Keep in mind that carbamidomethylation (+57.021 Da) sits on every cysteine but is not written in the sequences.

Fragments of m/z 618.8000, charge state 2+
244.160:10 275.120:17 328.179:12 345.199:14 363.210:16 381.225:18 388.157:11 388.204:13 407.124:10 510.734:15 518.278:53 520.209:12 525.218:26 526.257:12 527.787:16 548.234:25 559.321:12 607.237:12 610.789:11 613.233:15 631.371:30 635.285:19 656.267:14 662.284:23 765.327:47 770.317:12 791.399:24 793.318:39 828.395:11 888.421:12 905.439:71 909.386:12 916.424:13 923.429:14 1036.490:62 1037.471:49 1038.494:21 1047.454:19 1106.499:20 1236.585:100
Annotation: 905.439 is y7, 1036.490 is y8, 518.278 is y4, 631.371 is y5, 791.399 is y6, 381.225 is y3, 888.421 is y7-NH3
Sequence: SIMNCLHHPK
Assignment confidence: 0.99
PTMs: only the fixed ones; Theoretical neutral mass: 1235.5903 Da; Share of listed intensity explained: 29%; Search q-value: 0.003; Neutral mass: 1235.585 Da

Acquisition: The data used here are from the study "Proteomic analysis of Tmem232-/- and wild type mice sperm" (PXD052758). Derived from Mus musculus. Recorded for this sample: material: sperm from caudal epididymis; time: 8 weeks old; multiplexed genotypes: Tmem232 knockout and wild type. The protein sample was treated with trypsin for digestion. The experiment used timsTOF Pro as its mass spectrometer. Fragments with a clear isotope pattern were recalculated as singly charged ions.